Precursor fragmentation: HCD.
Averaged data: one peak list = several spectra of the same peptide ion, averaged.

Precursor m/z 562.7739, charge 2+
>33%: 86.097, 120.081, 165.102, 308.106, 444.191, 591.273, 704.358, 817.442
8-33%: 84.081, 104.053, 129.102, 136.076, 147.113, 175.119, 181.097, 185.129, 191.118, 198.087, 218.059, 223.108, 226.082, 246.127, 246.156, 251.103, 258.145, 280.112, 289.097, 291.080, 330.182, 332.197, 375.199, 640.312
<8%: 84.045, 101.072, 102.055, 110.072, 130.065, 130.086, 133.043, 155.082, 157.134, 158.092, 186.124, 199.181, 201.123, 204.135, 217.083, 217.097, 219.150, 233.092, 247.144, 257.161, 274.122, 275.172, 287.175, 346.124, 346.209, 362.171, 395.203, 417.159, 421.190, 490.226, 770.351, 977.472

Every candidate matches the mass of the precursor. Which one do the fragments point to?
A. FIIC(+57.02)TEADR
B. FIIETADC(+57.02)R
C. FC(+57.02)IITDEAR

The answer is C. b and y ions matched to peaks: 4 for A, 2 for B and 10 for C.

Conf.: 99%
Peak identities:
| m/z | ion |
|---|---|
| 84.045 | E-18 immonium |
| 86.097 | L/I immonium |
| 102.055 | E immonium |
| 120.081 | F immonium |
| 133.043 | C(cam) immonium |
| 158.092 | y1-17 |
| 175.119 | y1 |
| 217.083 | internal-TD |
| 246.127 | internal-C(+57.02)I-28 |
| 246.156 | y2 |
| 274.122 | internal-C(+57.02)I |
| 280.112 | a2 |
| 308.106 | b2 |
| 346.124 | internal-TDE |
| 375.199 | y3 |
| 417.159 | internal-TDEA |
| 421.190 | b3 |
| 490.226 | y4 |
| 591.273 | y5 |
| 704.358 | y6 |
| 817.442 | y7 |
| 977.472 | y8 |